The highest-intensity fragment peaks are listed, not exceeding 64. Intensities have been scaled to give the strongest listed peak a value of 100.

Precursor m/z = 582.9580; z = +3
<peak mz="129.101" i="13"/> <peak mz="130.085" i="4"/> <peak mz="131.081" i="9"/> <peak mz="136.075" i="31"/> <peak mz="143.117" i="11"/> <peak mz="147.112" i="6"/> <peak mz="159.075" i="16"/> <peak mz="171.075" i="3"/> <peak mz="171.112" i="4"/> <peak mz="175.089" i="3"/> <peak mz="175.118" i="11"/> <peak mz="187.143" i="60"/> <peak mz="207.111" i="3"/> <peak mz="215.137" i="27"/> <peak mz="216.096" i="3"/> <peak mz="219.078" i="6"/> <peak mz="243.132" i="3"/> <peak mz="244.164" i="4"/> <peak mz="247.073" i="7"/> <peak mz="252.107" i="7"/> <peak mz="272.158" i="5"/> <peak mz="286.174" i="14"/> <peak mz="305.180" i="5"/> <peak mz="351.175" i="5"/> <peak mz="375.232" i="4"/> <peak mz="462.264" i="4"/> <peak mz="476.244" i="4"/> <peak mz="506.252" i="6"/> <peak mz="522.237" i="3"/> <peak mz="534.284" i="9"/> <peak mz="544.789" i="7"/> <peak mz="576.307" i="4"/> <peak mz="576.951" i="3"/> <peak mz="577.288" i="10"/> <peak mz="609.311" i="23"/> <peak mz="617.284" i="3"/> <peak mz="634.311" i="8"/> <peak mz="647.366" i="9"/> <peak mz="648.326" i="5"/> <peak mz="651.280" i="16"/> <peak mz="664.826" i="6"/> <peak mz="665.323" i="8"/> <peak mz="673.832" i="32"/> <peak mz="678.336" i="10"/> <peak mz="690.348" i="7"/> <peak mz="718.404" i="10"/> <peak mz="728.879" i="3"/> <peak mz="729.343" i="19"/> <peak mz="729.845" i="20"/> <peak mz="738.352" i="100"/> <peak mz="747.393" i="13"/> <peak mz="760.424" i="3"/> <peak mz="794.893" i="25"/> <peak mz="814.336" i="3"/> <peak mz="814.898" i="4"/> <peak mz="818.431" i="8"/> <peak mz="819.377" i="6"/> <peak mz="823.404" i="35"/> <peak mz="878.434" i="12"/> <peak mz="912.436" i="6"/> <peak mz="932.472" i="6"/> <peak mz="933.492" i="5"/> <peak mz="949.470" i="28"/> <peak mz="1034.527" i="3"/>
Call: TGIEEERIENNSLSR [confident, 99%]
Mods: none
Theoretical neutral mass: 1745.8544 Da
Precursor error: -1.3 ppm
Intensity explained: 49%
Cleavages seen: 12 of 14
Taxon: Sparus aurata
Measured neutral mass: 1745.852 Da
Order taken from the database: I8-E9, L13-S14
Peak identities: [(175.118, "y1+"), (375.232, "y3+"), (462.264, "y4+"), (576.307, "y5+"), (690.348, "y6+"), (932.472, "y8+"), (544.789, "y9++"), (609.311, "y10++"), (673.832, "y11++"), (738.352, "y12++"), (794.893, "y13++"), (823.404, "y14++"), (159.075, "b2+"), (272.158, "b3+"), (664.826, "y11-H2O++"), (665.323, "y11-NH3++"), (729.343, "y12-H2O++"), (729.845, "y12-NH3++"), (814.898, "y14-NH3++"), (131.081, "a2+"), (244.164, "a3+"), (576.951, "prec-H2O+++"), (143.117, "internal GI-CO"), (171.112, "internal GI"), (243.132, "internal IE")]
Probably co-isolated: TLAMLQNSSAK [z=2] - y1+ 147.112, b2+ 215.137, b3+ 286.174, y3+ 305.180, y5+ 506.252, y6+ 634.311, y7+ 747.393, y8+ 878.434, y9+ 949.470

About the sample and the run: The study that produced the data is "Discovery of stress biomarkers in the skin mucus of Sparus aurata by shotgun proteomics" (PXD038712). In terms of species, the sample is from Sparus aurata. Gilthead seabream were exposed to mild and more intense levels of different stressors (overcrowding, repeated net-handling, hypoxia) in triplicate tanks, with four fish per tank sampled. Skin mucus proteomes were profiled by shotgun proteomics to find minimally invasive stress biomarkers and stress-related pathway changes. Experimental condition: material: skin mucus; treatment: hypoxia. Protease: trypsin. What were the spectra measured on? Q Exactive.